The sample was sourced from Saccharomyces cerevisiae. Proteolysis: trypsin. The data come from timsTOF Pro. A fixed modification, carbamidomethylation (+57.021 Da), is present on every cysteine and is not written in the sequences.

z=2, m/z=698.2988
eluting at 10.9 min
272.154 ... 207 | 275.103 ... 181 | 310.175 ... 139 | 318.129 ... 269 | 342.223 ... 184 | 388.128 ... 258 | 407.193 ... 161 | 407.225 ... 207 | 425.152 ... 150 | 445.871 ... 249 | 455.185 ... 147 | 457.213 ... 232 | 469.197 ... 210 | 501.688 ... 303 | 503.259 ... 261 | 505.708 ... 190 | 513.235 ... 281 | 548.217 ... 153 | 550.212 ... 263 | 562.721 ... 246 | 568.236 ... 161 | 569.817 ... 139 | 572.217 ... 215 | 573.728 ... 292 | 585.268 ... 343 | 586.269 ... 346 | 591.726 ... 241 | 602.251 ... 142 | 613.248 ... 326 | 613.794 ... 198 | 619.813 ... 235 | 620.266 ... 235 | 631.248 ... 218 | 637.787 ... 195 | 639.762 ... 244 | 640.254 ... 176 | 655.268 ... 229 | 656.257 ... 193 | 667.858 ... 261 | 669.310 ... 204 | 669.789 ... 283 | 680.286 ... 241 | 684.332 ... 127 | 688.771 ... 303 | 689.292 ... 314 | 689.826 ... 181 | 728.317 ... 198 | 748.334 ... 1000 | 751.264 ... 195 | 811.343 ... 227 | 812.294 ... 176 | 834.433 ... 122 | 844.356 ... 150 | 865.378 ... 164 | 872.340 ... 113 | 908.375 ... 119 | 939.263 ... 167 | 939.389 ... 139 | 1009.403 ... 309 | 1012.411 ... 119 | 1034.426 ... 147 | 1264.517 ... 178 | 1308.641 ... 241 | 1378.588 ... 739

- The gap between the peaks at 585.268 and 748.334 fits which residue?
  Peak-to-peak difference 163.066; matches tyrosine (Y), residue mass 163.063.

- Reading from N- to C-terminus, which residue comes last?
  Lysine [K].

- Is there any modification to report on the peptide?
  Yes. Modification list: oxidation on M9.

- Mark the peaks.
  y5 (748.33) | y4 (585.27) | y9++ (613.25) | precursor-H2O++ (689.29) | y7 (1009.40) | y10++ (669.79) | TDT internal (318.13) | y8++ (562.72) | y3 (457.21) | b7 (811.34) | y10-CH4SO++ (637.79) | y4-NH3 (568.24) | TCY internal (425.15) | y2 (310.18) | b8 (939.39) | y5-CH4SO (684.33) | y6 (908.38)

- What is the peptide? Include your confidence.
  - GITDTCYQM(+15.99)YK, probability 99%

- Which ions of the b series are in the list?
  b7 and b8.

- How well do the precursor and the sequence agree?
  Using the theoretical m/z of 698.2996, one obtains an error of -1.1 ppm.

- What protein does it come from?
  Endoplasmic reticulum mannosyl-oligosaccharide 1,2-alpha-mannosidase (MNS1, P32906), residues 380 to 390.

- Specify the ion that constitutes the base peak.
  The ion y5 gives the peak at m/z 748.334; it corresponds to the last 5 residues (YQMYK), charge 1+.